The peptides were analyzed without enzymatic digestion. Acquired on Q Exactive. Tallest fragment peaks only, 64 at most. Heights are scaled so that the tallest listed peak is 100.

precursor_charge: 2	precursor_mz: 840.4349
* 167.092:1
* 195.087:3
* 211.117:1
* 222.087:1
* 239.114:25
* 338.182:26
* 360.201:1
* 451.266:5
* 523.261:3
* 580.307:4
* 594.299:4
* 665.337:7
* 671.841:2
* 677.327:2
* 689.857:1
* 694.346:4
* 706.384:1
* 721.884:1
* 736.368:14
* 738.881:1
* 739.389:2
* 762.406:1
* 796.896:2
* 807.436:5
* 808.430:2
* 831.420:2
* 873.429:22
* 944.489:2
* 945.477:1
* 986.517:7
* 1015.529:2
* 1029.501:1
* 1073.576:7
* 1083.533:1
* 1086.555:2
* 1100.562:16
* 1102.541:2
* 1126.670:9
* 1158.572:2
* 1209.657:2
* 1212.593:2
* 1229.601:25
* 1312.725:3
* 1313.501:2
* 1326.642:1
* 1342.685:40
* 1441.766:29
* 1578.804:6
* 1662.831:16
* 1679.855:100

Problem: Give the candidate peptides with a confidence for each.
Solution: THVIENLHAAAYRNA (confident, 99%)

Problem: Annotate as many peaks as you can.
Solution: 211.12 -> a_2, 239.11 -> b_2, 338.18 -> b_3, 360.20 -> y_3, 451.27 -> b_4, 523.26 -> y_4, 580.31 -> b_5, 594.30 -> y_5, 665.34 -> y_6, 671.84 -> y_12++, 677.33 -> b_6-NH3, 694.35 -> b_6, 736.37 -> y_7, 738.88 -> b_13++, 807.44 -> b_7, 831.42 -> precursor-H2O++, 873.43 -> y_8, 944.49 -> b_8, 986.52 -> y_9, 1015.53 -> b_9, 1083.53 -> y_10-NH3, 1086.56 -> b_10, 1100.56 -> y_10, 1229.60 -> y_11, 1342.69 -> y_12, 1441.77 -> y_13, 1578.80 -> y_14, 1679.86 -> precursor

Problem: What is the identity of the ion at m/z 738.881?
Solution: At m/z 738.881 the ion is b_13++, which denotes the first 13 residues (THVIENLHAAAYR), charge 2+.